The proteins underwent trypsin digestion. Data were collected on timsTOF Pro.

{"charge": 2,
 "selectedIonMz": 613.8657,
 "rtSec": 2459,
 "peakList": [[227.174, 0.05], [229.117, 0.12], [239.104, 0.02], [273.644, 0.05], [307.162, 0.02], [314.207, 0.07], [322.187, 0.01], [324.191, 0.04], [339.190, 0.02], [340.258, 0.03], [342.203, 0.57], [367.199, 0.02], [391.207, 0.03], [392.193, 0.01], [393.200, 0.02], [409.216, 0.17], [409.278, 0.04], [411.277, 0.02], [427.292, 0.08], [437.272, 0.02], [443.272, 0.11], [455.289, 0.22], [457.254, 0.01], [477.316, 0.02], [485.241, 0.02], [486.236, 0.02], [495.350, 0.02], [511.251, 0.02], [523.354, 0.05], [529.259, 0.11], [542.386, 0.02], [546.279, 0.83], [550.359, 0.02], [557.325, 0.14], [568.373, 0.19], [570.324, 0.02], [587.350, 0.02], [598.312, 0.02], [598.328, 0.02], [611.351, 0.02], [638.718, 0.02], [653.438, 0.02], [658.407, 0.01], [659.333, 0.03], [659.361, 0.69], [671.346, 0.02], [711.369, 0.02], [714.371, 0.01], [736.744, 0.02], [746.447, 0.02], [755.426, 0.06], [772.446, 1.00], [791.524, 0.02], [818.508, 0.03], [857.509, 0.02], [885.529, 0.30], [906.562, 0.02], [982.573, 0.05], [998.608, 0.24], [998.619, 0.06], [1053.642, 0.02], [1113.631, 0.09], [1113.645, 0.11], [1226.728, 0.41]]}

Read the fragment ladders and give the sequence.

For the precursor at m/z 613.8657 in charge state 2+, the neutral mass is 1225.717 Da.

From the C-terminus, the y series, with water plus one proton (19.018) as its origin:
y2 322.187: +303.169 = perhaps F + R (order unknown)
y3 409.216: +87.029 = S
y4 546.279: +137.063 = H
y5 659.361: +113.082 = L/I
y6 772.446: +113.085 = L/I
y7 885.529: +113.083 = L/I
y8 998.619: +113.090 = L/I
y9 1113.645: +115.026 = D
What remains between the final y ion and the whole peptide (MH+)? 113.08 = L/I

Here is the b series, read from the N-terminus and starting from a proton (1.007):
b2 229.117: +228.110 = perhaps D + L/I, or E + V, or M + P (order unknown)
b3 342.203: +113.086 = L/I
b4 455.289: +113.086 = L/I
b5 568.373: +113.084 = L/I
b7 818.508: +250.135 = perhaps H + L/I (order unknown)
MH+ minus water minus the last b ion: 390.21 = an unread stretch

Combined: LDLLLLHS<303.169>. These steps give only the mass of each gap. Mass does not tell L from I, so L stands for either.

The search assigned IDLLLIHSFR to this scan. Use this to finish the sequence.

- FR: calculated 303.170, observed 303.169
The peptide's calculated mass is 1225.718 Da.

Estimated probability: 99%
Fragment assignments: {"227.174": "int. LL", "229.117": "b2", "314.207": "a3", "322.187": "y2", "324.191": "b3-H2O", "340.258": "int. LLL", "342.203": "b3", "391.207": "y3-H2O", "392.193": "y3-NH3", "409.216": "y3", "427.292": "a4", "437.272": "b4-H2O", "443.272": "y7++", "455.289": "b4", "477.316": "int. LLIH", "529.259": "y4-NH3", "546.279": "y4", "550.359": "b5-H2O", "557.325": "y9++", "568.373": "b5", "659.361": "y5", "755.426": "y6-NH3", "772.446": "y6", "818.508": "b7", "885.529": "y7", "998.619": "y8", "1113.645": "y9", "1226.728": "prec"}